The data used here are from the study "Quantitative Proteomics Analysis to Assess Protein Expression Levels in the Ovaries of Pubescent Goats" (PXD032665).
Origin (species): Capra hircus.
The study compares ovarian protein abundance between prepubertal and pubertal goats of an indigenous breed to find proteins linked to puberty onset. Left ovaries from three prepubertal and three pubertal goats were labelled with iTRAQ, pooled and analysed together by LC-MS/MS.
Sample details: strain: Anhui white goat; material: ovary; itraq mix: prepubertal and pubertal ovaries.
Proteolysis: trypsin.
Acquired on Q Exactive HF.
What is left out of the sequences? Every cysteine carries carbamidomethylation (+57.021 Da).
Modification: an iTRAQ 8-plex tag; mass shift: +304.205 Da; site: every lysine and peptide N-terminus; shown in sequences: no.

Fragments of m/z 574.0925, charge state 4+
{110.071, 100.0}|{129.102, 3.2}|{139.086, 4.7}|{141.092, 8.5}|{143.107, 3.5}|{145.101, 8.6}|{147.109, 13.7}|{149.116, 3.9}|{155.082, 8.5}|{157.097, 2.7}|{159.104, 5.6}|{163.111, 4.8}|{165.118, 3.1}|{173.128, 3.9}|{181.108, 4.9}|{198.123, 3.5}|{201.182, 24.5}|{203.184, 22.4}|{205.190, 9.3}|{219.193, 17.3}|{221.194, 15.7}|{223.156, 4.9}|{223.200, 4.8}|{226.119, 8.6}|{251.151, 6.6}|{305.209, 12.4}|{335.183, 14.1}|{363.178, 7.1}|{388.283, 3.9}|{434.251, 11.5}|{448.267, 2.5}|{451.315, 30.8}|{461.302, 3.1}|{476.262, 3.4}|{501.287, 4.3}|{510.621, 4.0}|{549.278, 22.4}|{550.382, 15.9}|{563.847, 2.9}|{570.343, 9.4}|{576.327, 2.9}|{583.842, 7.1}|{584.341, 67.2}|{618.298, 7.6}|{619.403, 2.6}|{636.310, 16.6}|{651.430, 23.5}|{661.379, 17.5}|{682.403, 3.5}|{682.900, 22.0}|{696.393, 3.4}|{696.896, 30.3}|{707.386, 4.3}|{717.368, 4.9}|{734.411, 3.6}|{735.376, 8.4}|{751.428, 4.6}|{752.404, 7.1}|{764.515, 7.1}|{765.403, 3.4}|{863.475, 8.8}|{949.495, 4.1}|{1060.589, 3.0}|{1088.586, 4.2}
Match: EDSVKPGAHLTVK - 99%
Modifications: only the fixed ones; Calculated mass: 2292.3570 Da; Mass error: -7.0 ppm; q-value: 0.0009; Precursor neutral mass: 2292.341 Da
Fragment annotation: 110.071 is imm(H); 584.341 is b5^2+; 451.315 is y1; 696.896 is b8^2+; 651.430 is y3; 549.278 is b2; 661.379 is b7^2+; 636.310 is b3; 550.382 is y2; 305.209 is tag ion; 434.251 is b1; 863.475 is b11-H2O^2+; 226.119 is PGA internal; 155.082 is PG internal; 735.376 is b4; 618.298 is b3-H2O; 363.178 is PGAH internal; 764.515 is y4; 251.151 is HL internal; 717.368 is b4-H2O; 707.386 is a4; 510.621 is b9^3+; 476.262 is PGAHL internal; 563.847 is y8^2+; 619.403 is SVK internal